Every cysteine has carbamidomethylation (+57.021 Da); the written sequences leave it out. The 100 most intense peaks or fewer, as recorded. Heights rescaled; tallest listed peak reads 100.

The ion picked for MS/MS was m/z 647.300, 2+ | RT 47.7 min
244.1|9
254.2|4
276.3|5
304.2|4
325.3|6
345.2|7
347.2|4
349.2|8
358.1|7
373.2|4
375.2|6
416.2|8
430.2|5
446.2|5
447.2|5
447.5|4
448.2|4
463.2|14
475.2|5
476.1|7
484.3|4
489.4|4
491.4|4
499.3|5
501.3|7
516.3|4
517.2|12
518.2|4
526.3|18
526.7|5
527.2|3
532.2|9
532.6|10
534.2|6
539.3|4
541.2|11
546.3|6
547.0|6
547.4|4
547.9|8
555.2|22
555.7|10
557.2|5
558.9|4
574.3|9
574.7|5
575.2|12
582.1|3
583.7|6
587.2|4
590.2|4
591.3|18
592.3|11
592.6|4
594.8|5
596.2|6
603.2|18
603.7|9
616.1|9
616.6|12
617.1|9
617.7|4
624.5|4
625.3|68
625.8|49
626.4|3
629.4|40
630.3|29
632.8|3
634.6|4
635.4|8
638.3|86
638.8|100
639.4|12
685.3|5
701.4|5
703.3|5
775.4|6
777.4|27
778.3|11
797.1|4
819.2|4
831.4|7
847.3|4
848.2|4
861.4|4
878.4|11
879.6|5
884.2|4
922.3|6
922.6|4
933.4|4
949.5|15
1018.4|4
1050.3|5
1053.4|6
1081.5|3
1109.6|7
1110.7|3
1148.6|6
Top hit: ALCATWQNSSR (firm, 99%)
Modifications: only the fixed ones | Molecular formula: C53H84N18O18S | Calculated mass: 1292.5932 Da | Intensity explained: 29% | Bond coverage: 7 of 10 | From protein: Ribosome biogenesis protein WDR12 homolog (AB1Y20_015579, A0AB34K0V2) | Residues: 389-399 | Precursor neutral mass: 1292.585 Da | Order taken from the database: A1-L2, S9-R11
Assignments: 349.2 y3; 463.2 y4; 591.3 y5; 777.4 y6; 878.4 y7; 949.5 y8; 555.2 y9++; 345.2 b3; 416.2 b4; 517.2 b5; 703.3 b6; 831.4 b7; 244.1 y2-H2O; 446.2 y4-NH3; 574.3 y5-NH3; 861.4 y7-NH3; 499.3 b5-H2O; 685.3 b6-H2O; 638.3 p-H2O++; 518.2 b5 13C; 778.3 y6 13C

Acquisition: Sampled organism(s): Prymnesium parvum. The sample: strain: 12B1; material: lyophilized cell pellet; extract: tryptic peptides (urea/SDS lysate). Digested with trypsin. Spectra were acquired by CID fragmentation; the instrument was Orbitrap Fusion. Low-resolution MS/MS; allow 0.5 m/z on fragment masses.